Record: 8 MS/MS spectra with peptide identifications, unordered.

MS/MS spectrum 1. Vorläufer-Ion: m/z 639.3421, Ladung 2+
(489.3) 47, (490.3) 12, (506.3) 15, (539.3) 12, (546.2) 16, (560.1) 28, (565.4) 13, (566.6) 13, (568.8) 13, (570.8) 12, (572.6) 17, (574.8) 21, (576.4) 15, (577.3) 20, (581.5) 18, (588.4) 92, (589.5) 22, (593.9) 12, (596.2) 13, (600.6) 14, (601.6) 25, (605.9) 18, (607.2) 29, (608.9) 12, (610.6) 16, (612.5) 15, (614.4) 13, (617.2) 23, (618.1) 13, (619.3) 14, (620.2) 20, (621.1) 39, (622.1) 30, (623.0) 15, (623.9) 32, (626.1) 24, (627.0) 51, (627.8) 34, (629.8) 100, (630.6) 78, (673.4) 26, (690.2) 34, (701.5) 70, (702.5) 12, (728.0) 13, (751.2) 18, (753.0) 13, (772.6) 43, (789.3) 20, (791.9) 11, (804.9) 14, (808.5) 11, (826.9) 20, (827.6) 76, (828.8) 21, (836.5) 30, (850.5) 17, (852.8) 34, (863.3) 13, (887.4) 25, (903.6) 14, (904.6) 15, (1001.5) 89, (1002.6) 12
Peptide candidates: {"YLNDAIVDNIK": "99%"}
Precursor error: +2.6 ppm
Matched intensity: 29%
Backbone bonds with an ion: 5 of 10
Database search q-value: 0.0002
Residues whose order the peaks leave open: Y1-L2, N3-D4, D8-K11
Peak annotations:
m/z 489.3: y4
m/z 490.3: y4 isotope
m/z 506.3: b4
m/z 577.3: b5
m/z 588.4: y5
m/z 589.5: y5 isotope
m/z 690.2: b6
m/z 701.5: y6
m/z 702.5: y6 isotope
m/z 772.6: y7
m/z 887.4: y8 or b8-NH3
m/z 1001.5: y9
m/z 1002.6: y9 isotope

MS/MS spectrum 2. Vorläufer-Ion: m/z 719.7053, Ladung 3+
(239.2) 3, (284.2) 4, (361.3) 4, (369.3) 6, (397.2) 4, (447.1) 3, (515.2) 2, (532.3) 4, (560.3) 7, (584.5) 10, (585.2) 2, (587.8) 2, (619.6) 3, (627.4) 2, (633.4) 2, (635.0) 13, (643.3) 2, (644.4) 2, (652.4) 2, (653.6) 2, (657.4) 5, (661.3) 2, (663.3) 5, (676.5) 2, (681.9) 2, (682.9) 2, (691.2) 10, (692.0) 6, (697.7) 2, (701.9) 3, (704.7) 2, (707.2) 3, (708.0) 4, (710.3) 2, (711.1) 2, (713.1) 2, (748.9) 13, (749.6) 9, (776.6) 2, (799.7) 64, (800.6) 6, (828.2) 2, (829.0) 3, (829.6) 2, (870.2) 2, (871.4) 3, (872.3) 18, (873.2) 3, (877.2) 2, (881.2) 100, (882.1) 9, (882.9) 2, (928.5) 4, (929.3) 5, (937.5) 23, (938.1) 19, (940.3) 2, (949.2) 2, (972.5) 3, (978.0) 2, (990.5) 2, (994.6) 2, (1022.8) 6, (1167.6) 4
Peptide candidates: {"LGLLYTDITPNLESHEWR": "99%"}
Precursor error: +1.8 ppm
Matched intensity: 66%
Backbone bonds with an ion: 8 of 17
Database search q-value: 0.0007
Residues whose order the peaks leave open: L1-L3, P10-E16, W17-R18
Peak annotations:
m/z 284.2: b3
m/z 361.3: y2
m/z 369.3: a4
m/z 397.2: b4
m/z 560.3: b5
m/z 584.5: y9 2+
m/z 633.4: a6
m/z 635.0: y10 2+
m/z 643.3: b6-H2O
m/z 661.3: b6
m/z 691.2: y11 2+
m/z 748.9: y12 2+
m/z 799.7: y13 2+
m/z 872.3: y14-NH3 2+ or y14-H2O 2+
m/z 881.2: y14 2+
m/z 928.5: y15-H2O 2+
m/z 937.5: y15 2+
m/z 972.5: b9-H2O
m/z 990.5: b9
m/z 1167.6: y9

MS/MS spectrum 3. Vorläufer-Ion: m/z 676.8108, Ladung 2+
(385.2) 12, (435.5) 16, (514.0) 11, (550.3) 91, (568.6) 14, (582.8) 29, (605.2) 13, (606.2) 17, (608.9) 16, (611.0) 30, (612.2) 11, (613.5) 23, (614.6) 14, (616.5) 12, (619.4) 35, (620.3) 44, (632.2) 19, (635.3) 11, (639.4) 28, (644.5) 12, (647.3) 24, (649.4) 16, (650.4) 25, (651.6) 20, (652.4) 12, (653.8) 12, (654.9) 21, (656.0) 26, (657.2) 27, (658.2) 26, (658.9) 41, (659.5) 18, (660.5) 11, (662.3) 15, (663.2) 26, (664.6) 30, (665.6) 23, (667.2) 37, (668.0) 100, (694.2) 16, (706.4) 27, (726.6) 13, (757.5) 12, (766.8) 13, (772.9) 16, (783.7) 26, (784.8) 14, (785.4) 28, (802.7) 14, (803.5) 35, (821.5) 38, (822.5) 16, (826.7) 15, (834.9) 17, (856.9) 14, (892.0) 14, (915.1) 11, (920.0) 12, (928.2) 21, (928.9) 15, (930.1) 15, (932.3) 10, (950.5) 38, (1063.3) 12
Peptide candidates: {"GMTLEDGVDLM[Oxidation]R": "99%"}
Precursor error: -3.1 ppm
Matched intensity: 32%
Backbone bonds with an ion: 6 of 11
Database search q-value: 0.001
Residues whose order the peaks leave open: G1-M2, T3-L4, D9-R12
Peak annotations:
m/z 385.2: b4-H2O
m/z 550.3: y4
m/z 582.8: y10 2+
m/z 647.3: b6
m/z 649.4: y5
m/z 668.0: precursor-H2O 2+
m/z 706.4: y6
m/z 785.4: b8-H2O
m/z 803.5: b8
m/z 821.5: y7
m/z 822.5: y7 isotope
m/z 950.5: y8

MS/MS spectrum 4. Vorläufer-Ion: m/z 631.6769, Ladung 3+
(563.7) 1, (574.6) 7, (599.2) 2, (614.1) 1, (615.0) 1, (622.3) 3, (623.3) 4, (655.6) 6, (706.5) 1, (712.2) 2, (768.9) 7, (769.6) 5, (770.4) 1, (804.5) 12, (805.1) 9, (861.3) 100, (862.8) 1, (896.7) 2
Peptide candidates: {"TALANIIAYEQPFADKK": "90%"}
Precursor error: +2.4 ppm
Matched intensity: 80%
Backbone bonds with an ion: 5 of 16
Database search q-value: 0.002
Residues whose order the peaks leave open: N5-I6, I7-K17
Peak annotations:
m/z 574.6: y15 3+
m/z 655.6: y11 2+
m/z 768.9: y13 2+
m/z 804.5: y14 2+
m/z 861.3: y15 2+
m/z 896.7: y16 2+

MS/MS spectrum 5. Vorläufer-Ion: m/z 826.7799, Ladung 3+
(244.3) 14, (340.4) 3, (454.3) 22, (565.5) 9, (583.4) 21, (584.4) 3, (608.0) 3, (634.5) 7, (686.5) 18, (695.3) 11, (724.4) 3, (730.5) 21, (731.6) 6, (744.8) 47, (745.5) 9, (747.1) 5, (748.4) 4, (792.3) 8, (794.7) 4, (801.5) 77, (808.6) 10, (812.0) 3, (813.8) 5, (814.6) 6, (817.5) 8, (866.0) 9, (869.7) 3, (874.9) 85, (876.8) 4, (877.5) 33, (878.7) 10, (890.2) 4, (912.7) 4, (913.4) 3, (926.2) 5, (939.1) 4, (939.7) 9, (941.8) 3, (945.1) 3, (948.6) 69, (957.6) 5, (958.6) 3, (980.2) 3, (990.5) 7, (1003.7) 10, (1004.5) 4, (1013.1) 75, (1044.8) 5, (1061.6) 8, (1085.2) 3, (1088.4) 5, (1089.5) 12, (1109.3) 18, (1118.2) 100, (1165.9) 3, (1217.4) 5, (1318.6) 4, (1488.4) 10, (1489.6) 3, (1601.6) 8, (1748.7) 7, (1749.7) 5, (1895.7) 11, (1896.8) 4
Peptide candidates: {"TIAQVLDM[Oxidation]TVETAVLFFEPIPK": "99%"}
Precursor error: +2.1 ppm
Matched intensity: 80%
Backbone bonds with an ion: 11 of 21
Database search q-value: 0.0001
Residues whose order the peaks leave open: T1-D7, M8-T9, V10-T12, P21-K22
Peak annotations:
m/z 244.3: y2
m/z 340.4: y3-NH3
m/z 454.3: y4
m/z 565.5: y5-H2O
m/z 583.4: y5
m/z 584.4: y5 isotope
m/z 686.5: b13-H2O 2+
m/z 695.3: b13 2+
m/z 724.4: b7-NH3
m/z 730.5: y6
m/z 731.6: y6 isotope
m/z 744.8: b14 2+
m/z 745.5: y13 2+
m/z 801.5: b15 2+
m/z 866.0: b16-H2O 2+
m/z 869.7: y15 2+
m/z 874.9: b16 2+
m/z 877.5: y7
m/z 878.7: y7 isotope
m/z 939.7: b17-H2O 2+
m/z 948.6: b17 2+
m/z 990.5: y8
m/z 1013.1: b18 2+
m/z 1061.6: b19 2+
m/z 1089.5: y9
m/z 1109.3: b20-H2O 2+
m/z 1118.2: b20 2+
m/z 1318.6: b12
m/z 1601.6: b15

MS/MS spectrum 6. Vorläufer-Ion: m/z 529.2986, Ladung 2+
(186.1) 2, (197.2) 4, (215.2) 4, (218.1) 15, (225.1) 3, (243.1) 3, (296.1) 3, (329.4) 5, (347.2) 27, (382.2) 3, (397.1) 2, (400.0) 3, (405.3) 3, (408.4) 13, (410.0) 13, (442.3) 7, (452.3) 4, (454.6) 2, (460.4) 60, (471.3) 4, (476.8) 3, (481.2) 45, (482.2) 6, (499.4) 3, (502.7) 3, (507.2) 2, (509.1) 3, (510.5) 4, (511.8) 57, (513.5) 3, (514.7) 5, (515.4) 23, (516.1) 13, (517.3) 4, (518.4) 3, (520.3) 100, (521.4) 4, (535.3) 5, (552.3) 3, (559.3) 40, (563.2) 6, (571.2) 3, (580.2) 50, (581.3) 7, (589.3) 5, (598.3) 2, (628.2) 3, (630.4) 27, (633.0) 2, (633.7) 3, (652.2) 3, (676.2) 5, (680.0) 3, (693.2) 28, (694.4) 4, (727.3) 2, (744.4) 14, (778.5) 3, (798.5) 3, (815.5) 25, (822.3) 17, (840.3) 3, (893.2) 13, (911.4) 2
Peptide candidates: {"EIANAVLEAK": "99%"}
Precursor error: +1.1 ppm
Matched intensity: 59%
Backbone bonds with an ion: 8 of 9
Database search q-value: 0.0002
Residues whose order the peaks leave open: E1-I2
Peak annotations:
m/z 215.2: a2
m/z 218.1: y2
m/z 225.1: b2-H2O
m/z 243.1: b2
m/z 296.1: b3-H2O
m/z 347.2: y3
m/z 408.4: y8 2+
m/z 442.3: y4-H2O
m/z 460.4: y4
m/z 481.2: b5-H2O
m/z 499.4: b5
m/z 520.3: precursor-H2O 2+
m/z 559.3: y5
m/z 598.3: b6
m/z 630.4: y6
m/z 693.2: b7-H2O
m/z 744.4: y7
m/z 815.5: y8
m/z 822.3: b8-H2O
m/z 911.4: b9

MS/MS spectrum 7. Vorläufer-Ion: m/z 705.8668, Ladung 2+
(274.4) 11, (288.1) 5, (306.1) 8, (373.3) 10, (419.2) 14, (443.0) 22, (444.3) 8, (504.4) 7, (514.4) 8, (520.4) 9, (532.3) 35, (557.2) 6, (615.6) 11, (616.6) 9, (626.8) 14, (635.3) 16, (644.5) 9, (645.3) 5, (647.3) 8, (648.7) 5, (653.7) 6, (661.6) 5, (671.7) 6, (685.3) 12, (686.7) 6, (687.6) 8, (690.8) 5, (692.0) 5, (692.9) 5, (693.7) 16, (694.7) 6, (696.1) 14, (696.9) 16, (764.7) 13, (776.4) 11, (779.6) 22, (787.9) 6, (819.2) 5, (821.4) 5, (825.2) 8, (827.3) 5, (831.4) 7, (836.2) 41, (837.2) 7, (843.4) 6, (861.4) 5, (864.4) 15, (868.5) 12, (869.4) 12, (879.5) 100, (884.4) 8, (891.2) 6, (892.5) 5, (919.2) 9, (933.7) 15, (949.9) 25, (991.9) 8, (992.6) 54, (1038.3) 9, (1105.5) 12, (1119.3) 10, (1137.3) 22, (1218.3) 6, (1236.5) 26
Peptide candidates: {"ASFLIDEDFVVR": "99%"}
Precursor error: -0.0 ppm
Matched intensity: 49%
Backbone bonds with an ion: 10 of 11
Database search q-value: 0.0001
Residues whose order the peaks leave open: A1-S2
Peak annotations:
m/z 274.4: y2
m/z 288.1: b3-H2O
m/z 306.1: b3
m/z 373.3: y3
m/z 419.2: b4
m/z 504.4: a5
m/z 514.4: b5-H2O
m/z 520.4: y4
m/z 532.3: b5
m/z 626.8: y10 2+
m/z 635.3: y5
m/z 647.3: b6
m/z 696.9: precursor-H2O 2+
m/z 776.4: b7
m/z 861.4: y7-H2O
m/z 879.5: y7
m/z 891.2: b8
m/z 992.6: y8
m/z 1038.3: b9
m/z 1105.5: y9
m/z 1137.3: b10
m/z 1236.5: b11

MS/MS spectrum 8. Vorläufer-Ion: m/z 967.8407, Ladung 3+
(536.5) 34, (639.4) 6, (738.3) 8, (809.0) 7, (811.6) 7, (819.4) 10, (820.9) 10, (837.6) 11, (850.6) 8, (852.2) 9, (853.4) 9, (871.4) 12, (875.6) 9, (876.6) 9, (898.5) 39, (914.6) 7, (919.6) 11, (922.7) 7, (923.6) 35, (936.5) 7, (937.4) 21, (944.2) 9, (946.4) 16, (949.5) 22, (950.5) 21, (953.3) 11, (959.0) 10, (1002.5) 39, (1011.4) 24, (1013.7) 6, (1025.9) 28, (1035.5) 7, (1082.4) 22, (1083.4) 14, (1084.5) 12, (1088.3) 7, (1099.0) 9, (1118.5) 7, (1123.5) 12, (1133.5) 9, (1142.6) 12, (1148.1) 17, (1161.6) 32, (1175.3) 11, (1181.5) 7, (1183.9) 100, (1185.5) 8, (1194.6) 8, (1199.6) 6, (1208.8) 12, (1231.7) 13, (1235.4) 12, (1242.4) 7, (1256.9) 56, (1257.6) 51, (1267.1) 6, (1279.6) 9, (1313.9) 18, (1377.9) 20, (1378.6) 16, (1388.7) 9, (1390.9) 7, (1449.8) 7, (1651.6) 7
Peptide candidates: {"VSSAFFVNPLVNLSQSEAIYQAFIEK": "90%"}
Precursor error: +1.5 ppm
Matched intensity: 51%
Backbone bonds with an ion: 14 of 25
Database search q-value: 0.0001
Residues whose order the peaks leave open: V1-A4, L10-V11, N12-L13, S14-A18, Y20-Q21
Peak annotations:
m/z 536.5: y4
m/z 639.4: b6
m/z 738.3: b7
m/z 871.4: y15 2+
m/z 898.5: y7
m/z 946.4: b18 2+
m/z 949.5: b9
m/z 1002.5: b19 2+
m/z 1011.4: y8
m/z 1025.9: y18 2+
m/z 1082.4: y9 or y19 2+
m/z 1148.1: b21 2+
m/z 1161.6: b11
m/z 1183.9: b22 2+
m/z 1194.6: y10-NH3
m/z 1256.9: b23 2+
m/z 1279.6: y22 2+
m/z 1313.9: b24 2+
m/z 1378.6: b25 2+
m/z 1388.7: b13

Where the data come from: The study covers Bathymodiolus thermophilus and Bathymodiolus azoricus. Protease: trypsin. Fragments were measured at unit resolution, so match them within 0.5 m/z.